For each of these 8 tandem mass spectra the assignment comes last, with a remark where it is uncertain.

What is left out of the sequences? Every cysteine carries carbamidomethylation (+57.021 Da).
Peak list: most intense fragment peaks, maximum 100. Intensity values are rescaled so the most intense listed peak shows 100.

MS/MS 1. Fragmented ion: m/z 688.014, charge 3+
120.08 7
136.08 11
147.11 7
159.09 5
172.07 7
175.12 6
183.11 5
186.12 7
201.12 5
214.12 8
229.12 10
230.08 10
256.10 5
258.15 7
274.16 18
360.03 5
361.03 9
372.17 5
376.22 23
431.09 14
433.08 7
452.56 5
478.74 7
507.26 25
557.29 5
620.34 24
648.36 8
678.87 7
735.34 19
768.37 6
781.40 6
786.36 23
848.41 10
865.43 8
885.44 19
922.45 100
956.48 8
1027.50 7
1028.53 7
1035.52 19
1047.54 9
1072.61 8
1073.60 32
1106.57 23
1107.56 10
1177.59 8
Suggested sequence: LDATGVNN[+0.9840]VAALGNMIMTQK 0.65; alternatively LDATGVN[+0.9840]NVAALGNMIMTQK 0.35
Positional isomers that this scan does not fully resolve.
Peaks accounted for under the best match: 147.11 y1 +K, 376.22 y3 +TQ, 507.26 y4 +M, 620.34 y5 +I, 865.43 y7 +NM, 922.45 y8 +G, 1035.52 y9 +L, 1106.57 y10 +A, 1177.59 y11 +A, 229.12 b2 +LD, 557.29 b6, 786.36 b8 +NN[+0.9840], 885.44 b9 +V, 956.48 b10 +A, 1027.50 b11 +A, 258.15 y2-NH3, 848.41 y7-NH3, 201.12 a2, 172.07 GN internal, 186.12 VN-CO internal, 214.12 VN internal, 230.08 NN[+0.9840] internal

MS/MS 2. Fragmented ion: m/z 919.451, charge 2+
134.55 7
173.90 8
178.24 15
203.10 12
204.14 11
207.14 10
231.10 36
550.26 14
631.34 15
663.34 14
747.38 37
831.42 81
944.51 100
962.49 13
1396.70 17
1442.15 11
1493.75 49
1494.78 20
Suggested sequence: TENPAN[-17.0265]GQVIAEVQEAGK 0.30; alternatively TENPANGQ[-17.0265]VIAEVQEAGK 0.05; alternatively something else 0.65
Positional isomers that this scan does not fully resolve.
Peaks accounted for under the best match: 204.14 y2 +GK, 631.34 y6, 831.42 y8 +AE, 944.51 y9 +I, 663.34 y13++, 1396.70 y14 +A, 1493.75 y15 +P, 747.38 y15++, 231.10 b2 +TE, 203.10 a2, 550.26 PAN[-17.0265]GQV internal

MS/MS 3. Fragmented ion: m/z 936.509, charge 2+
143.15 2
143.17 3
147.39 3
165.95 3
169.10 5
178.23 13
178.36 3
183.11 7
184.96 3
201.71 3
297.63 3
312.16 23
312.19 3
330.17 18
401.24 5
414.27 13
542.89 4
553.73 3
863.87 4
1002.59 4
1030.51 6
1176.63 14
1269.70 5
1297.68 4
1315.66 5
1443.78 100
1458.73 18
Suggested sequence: ISEVPAVAQVIAEEPAVK and a sodium ion in place of a proton (+21.982 Da), position not fixed by the fragments 0.40; alternatively something else 0.60
Peaks accounted for: 414.27 y4, 1176.63 y11, 1443.78 y14 +PAV, 330.17 b3 +ISE, 183.11 b2-H2O, 312.16 b3-H2O, 169.10 PA internal

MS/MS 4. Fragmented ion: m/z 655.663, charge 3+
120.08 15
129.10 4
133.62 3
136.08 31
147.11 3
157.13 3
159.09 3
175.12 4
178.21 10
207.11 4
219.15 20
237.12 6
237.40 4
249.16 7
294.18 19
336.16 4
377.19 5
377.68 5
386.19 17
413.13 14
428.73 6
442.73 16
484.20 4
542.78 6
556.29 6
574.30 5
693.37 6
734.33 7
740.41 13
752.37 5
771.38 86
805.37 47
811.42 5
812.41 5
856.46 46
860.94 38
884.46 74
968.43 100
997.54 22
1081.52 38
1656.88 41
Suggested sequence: TSRPNTNILYAN[-17.0265]DEVFK 0.70; alternatively something else 0.30
Peaks accounted for: 147.11 y1 +K, 294.18 y2 +F, 734.33 y6, 805.37 y7 +A, 968.43 y8 +Y, 1081.52 y9 +L, 556.29 b5, 771.38 b7 +TN, 386.19 b7++, 884.46 b8 +I, 442.73 b8++, 997.54 b9 +L, 129.10 y1-H2O, 377.19 b7-H2O++, 377.68 b7-NH3++, 856.46 a8, 413.13 AN[-17.0265]DE internal, 120.08 imm F, 136.08 imm Y

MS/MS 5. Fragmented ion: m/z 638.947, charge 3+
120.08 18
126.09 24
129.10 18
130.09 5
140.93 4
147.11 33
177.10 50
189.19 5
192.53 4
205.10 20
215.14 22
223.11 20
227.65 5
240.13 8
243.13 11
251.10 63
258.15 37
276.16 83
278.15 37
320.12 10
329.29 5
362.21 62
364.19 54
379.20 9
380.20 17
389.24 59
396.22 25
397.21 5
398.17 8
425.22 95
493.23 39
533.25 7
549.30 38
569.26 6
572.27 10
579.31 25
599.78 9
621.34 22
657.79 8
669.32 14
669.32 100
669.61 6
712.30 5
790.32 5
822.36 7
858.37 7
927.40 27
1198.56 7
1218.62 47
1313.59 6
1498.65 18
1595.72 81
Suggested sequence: GFDPGQDTYQHPPSD[-18.0106]GSK 0.20; alternatively GFDPGQDTYQHPPS[-18.0106]DGSK 0.10; alternatively GFDPGQDTYQHPPSDGS[-18.0106]K 0.10; alternatively something else 0.60
Positional isomers that this scan does not fully resolve.
Peaks accounted for under the best match: 147.11 y1 +K, 572.27 y6, 669.32 y7 +P, 1198.56 y11, 599.78 y11++, 1313.59 y12 +D, 1498.65 y14 +GQ, 1595.72 y15 +P, 205.10 b2 +GF, 320.12 b3 +D, 129.10 y1-H2O, 130.09 y1-NH3, 712.30 b13-NH3++, 177.10 a2, 398.17 DPGQ internal, 120.08 imm F

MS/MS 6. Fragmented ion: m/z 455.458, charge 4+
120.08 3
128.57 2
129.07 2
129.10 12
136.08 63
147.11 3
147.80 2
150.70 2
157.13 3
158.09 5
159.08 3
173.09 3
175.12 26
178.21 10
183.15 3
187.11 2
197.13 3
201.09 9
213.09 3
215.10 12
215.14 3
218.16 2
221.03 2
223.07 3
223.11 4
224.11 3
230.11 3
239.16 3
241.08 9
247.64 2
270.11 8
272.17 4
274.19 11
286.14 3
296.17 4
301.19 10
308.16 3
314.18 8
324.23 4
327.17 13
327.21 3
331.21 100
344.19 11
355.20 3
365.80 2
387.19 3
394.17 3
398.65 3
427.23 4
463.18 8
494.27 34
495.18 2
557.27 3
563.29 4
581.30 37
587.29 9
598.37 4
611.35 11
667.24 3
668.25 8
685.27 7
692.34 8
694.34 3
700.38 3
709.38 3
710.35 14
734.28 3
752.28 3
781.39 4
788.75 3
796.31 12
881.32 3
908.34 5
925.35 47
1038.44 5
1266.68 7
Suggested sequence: VDATQEQELAESYGVR plus an aluminium ion in place of three protons (+23.958 Da), site not determined 0.90
Peaks accounted for: 175.12 y1 +R, 274.19 y2 +V, 331.21 y3 +G, 494.27 y4 +Y, 247.64 y4++, 581.30 y5 +S, 710.35 y6 +E, 781.39 y7 +A, 215.10 b2 +VD, 286.14 b3 +A, 387.19 b4 +T, 668.25 b6 +QE[+23.9581], 796.31 b7 +Q, 925.35 b8 +E, 1038.44 b9 +L, 158.09 y1-NH3, 314.18 y3-NH3, 563.29 y5-H2O, 692.34 y6-H2O, 187.11 a2, 173.09 AT internal, 201.09 AE internal, 230.11 TQ internal, 136.08 imm Y

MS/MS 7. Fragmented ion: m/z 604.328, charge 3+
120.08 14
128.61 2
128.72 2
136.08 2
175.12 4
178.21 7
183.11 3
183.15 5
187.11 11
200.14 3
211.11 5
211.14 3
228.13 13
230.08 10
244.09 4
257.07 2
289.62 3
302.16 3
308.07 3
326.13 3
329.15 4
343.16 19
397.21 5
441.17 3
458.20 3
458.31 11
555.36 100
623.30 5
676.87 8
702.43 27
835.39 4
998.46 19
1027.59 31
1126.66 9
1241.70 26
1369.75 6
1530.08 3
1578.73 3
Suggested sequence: LNDVQDVET[-18.0106]LFPGLLR 0.60; alternatively LNDVQDVE[-18.0106]TLFPGLLR 0.30
Positional isomers that this scan does not fully resolve.
Protein: Inorganic pyrophosphatase (LOC113500459, A0A7E5W8Q6)
Peaks accounted for under the best match: 175.12 y1 +R, 458.31 y4 +GLL, 555.36 y5 +P, 702.43 y6 +F, 1027.59 y9 +ET[-18.0106]L, 1126.66 y10 +V, 1241.70 y11 +D, 1369.75 y12 +Q, 228.13 b2 +LN, 343.16 b3 +D, 676.87 y12-NH3++, 211.11 b2-NH3, 326.13 b3-NH3, 200.14 a2, 230.08 ND internal, 244.09 QD internal, 329.15 NDV internal, 120.08 imm F

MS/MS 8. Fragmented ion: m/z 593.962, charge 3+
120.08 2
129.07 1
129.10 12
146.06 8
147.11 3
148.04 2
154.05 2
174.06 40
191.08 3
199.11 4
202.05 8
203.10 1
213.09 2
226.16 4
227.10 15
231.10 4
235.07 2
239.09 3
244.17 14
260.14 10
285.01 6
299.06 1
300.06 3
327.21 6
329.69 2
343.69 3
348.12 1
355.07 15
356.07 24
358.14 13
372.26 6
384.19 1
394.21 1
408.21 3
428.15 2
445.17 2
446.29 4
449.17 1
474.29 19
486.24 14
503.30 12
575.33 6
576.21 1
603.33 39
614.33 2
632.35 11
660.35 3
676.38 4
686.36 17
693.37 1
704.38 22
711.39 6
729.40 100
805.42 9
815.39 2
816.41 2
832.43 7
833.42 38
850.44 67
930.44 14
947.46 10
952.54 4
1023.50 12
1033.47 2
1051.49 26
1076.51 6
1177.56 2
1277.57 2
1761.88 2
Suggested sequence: RVAFETEW[+31.9898]PEMKPK 0.90
Chemical formula: C80H122N20O24S
Intensity explained: 69%
Protein: glutathione transferase (LOC113497263, A0A7E5VWQ0)
Peaks accounted for: 147.11 y1 +K, 244.17 y2 +P, 372.26 y3 +K, 503.30 y4 +M, 632.35 y5 +E, 729.40 y6 +P, 947.46 y7 +W[+31.9898], 1076.51 y8 +E, 1177.56 y9 +T, 327.21 b3 +RVA, 474.29 b4 +F, 603.33 b5 +E, 704.38 b6 +T, 833.42 b7 +E, 1051.49 b8 +W[+31.9898], 1277.57 b10 +PE, 129.10 y1-H2O, 226.16 y2-H2O, 614.33 y5-H2O, 711.39 y6-H2O, 930.44 y7-NH3, 120.08 b2-NH3++, 686.36 b6-H2O, 343.69 b6-H2O++, 815.39 b7-H2O, 408.21 b7-H2O++, 1033.47 b8-H2O, 446.29 a4, 575.33 a5, 676.38 a6, 805.42 a7, 1023.50 a8, 199.11 PE-CO internal, 203.10 ET-CO internal, 213.09 ET-H2O internal, 227.10 PE internal, 231.10 ET internal, 260.14 MK internal, 358.14 PEM internal, 445.17 EW[+31.9898]P internal, 449.17 TEW[+31.9898] internal, 486.24 PEMK internal

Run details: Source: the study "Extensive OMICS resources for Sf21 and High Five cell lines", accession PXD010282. The study covers Spodoptera frugiperda and Trichoplusia ni. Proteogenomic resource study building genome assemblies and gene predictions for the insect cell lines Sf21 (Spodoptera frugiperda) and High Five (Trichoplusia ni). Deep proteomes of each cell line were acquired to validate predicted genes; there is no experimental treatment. Enzymatic digestion was performed using trypsin. Fragment peaks have been charge-reduced to 1+ wherever their charge could be determined.